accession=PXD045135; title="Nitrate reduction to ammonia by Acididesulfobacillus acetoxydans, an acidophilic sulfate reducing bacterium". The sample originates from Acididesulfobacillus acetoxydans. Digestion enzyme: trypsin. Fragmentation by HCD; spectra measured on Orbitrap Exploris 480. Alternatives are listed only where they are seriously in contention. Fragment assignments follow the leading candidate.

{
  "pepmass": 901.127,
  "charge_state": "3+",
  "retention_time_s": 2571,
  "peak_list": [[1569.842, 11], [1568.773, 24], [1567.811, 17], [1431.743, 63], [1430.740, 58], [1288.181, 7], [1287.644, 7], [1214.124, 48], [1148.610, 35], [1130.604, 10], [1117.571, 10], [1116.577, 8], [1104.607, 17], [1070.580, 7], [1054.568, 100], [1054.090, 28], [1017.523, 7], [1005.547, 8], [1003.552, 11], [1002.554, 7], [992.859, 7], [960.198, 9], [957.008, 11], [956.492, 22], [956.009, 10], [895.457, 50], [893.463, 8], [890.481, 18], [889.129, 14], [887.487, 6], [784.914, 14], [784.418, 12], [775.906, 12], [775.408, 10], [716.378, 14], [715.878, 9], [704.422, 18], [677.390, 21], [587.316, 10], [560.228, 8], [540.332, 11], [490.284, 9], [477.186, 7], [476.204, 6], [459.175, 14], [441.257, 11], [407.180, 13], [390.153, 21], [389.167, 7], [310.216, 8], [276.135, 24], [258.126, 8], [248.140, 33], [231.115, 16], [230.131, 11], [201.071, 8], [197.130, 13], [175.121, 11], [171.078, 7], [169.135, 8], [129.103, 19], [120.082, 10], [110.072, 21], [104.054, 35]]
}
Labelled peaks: 175.121 y1 +R | 490.284 y4 +ALM | 704.422 y6 +TI | 890.481 y8 +AD | 1003.552 y9 +I | 1104.607 y10 +T | 1430.740 y13 +PND | 715.878 y13 2+ | 1567.811 y14 +H | 784.418 y14 2+ | 956.009 y17 2+ +IMV | 1005.547 y18 2+ +V | 276.135 b2 +QF | 407.180 b3 +M | 775.408 y14-H2O 2+ | 775.906 y14-NH3 2+ | 258.126 b2-H2O | 389.167 b3-H2O | 390.153 b3-NH3 | 476.204 b4-H2O | 477.186 b4-NH3 | 1116.577 b10-H2O | 1117.571 b10-NH3 | 248.140 a2 | 895.457 p-NH3 3+ | 169.135 int PV-CO | 197.130 int PV | 310.216 int PVI | 441.257 int PVIM | 677.390 int PVIMVH | 104.054 immonium M | 110.072 immonium H | 120.082 immonium F | 716.378 y13 2+ 13C | 784.914 y14 2+ 13C | 1431.743 y13 13C
Candidates, best first:
  QFMSTPVIMVHPNDTIADTIALMR (99%)
Modified residues: none
Chemical formula: C118H193N31O35S3
Intensity explained: 57%
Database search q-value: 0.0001
From protein: CBS domain protein (DEACI_0430, A0A8S0WVR3)
Position in protein: 5-28
Residues the ladder does not order: Q1-F2, S4-P6, I8-V10, P12-D14, A17-D18, T19-I20, A21-M23